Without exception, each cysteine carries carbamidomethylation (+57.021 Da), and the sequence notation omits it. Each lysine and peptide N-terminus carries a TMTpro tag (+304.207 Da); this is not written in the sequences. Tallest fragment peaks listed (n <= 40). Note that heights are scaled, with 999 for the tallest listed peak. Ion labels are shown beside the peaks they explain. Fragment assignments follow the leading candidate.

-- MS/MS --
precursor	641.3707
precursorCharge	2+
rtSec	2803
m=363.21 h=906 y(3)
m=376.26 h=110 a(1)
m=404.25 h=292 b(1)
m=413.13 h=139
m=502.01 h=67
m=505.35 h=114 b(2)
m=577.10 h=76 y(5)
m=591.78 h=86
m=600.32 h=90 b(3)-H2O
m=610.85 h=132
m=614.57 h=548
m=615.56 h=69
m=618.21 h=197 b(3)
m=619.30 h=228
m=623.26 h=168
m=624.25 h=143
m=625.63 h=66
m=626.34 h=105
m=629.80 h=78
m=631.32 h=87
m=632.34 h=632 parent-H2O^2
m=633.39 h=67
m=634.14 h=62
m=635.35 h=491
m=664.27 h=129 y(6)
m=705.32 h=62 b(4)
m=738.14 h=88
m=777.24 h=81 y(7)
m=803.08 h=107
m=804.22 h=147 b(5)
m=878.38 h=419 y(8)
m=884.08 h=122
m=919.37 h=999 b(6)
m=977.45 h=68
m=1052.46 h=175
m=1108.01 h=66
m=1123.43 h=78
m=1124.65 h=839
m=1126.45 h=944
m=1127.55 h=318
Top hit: VTISVDTSR (prob. 99%)
Molecular formula: C48[13C]7H97N13[15N]2O19
Theoretical neutral mass: 1280.7261 Da
Error: +0.6 ppm
Bonds covered: 6 of 8
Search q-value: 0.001
Protein: Immunoglobulin delta heavy chain (P0DOX3)
Residues: 69-77
Taxon: Homo sapiens
Measured neutral mass: 1280.727 Da

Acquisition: Origin (species): Homo sapiens. The protease used was trypsin. Instrument: Orbitrap Fusion Lumos, CID. Fragment tolerance: 0.5 m/z.